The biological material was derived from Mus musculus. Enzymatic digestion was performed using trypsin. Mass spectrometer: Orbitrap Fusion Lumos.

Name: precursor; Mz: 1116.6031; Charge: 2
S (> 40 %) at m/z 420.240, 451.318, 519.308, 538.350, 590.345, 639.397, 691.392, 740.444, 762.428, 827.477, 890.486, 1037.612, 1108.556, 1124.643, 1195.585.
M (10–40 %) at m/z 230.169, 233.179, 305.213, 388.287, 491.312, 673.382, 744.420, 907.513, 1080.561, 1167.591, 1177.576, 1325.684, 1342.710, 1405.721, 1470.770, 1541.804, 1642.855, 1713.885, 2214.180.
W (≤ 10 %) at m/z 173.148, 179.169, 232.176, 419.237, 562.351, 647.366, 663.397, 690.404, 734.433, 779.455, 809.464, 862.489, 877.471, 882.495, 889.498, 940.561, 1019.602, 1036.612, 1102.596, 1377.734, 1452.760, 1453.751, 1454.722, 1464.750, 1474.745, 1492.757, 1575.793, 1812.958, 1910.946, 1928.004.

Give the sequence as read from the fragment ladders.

Neutral mass 2231.192 Da (precursor m/z 1116.6031, 2+).

Take water plus a proton (19.018) as the start and read the y series from the C-terminus:
y1 451.318: +432.300 = K(+304.21)
y2 538.350: +87.032 = S
y3 639.397: +101.047 = T
y4 740.444: +101.047 = T
y5 827.477: +87.033 = S
y6 940.561: +113.084 = L/I
y7 1037.612: +97.051 = P
y8 1124.643: +87.031 = S
y ion 1342.710: +218.067 = a gap, perhaps A + M(+15.99), or M + S
y ion 1470.770: +128.060 = Q
y ion 1541.804: +71.034 = A
y ion 1642.855: +101.051 = T
y ion 1713.885: +71.030 = A
y ion 1812.958: +99.073 = V
Gap from the last y ion to MH+: 419.24 = D with the terminal +304.21

Start at 1.007 (a proton) and follow the b series from the N-terminus:
b1 420.240: +419.233 = D with the terminal +304.21
b2 519.308: +99.068 = V
b3 590.345: +71.037 = A
b4 691.392: +101.047 = T
b5 762.428: +71.036 = A
b6 890.486: +128.058 = Q
b ion 1108.556: +218.070 = a gap, perhaps A + M(+15.99), or M + S
b ion 1195.585: +87.029 = S
b ion 1405.721: +210.136 = a gap, perhaps L/I + P
b ion 1492.757: +87.036 = S

Partial sequence: [TMTpro]-DVATAQ{218.070}SPLSTTSK[TMTpro]. Read L as L or I.

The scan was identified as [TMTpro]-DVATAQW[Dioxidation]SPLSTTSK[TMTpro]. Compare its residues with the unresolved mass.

218.070 = W[Dioxidation] (calculated 218.069)
Total: 2231.193 Da calculated, 2231.192 Da from the precursor.

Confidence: 90%
Fragment annotation:
ion	m/z
tag ion	305.213
b1	420.240
y1	451.318
a2	491.312
b2	519.308
y2	538.350
a3	562.351
b3	590.345
y3	639.397
a4	663.397
b4-H2O	673.382
b4	691.392
a5	734.433
y4	740.444
b5-H2O	744.420
b5	762.428
y5-H2O	809.464
y5	827.477
a6	862.489
b6	890.486
y6	940.561
y7-H2O	1019.602
y7	1037.612
a7	1080.561
b7	1108.556
y8	1124.643
a8	1167.591
b8-H2O	1177.576
b8	1195.585
y9-NH3	1325.684
y9	1342.710
a10	1377.734
b10	1405.721
y10-H2O	1452.760
y10-NH3	1453.751
a11	1464.750
y10	1470.770
b11-H2O	1474.745
b11	1492.757
y11	1541.804
b12-H2O	1575.793
y12	1642.855
y13	1713.885
y14	1812.958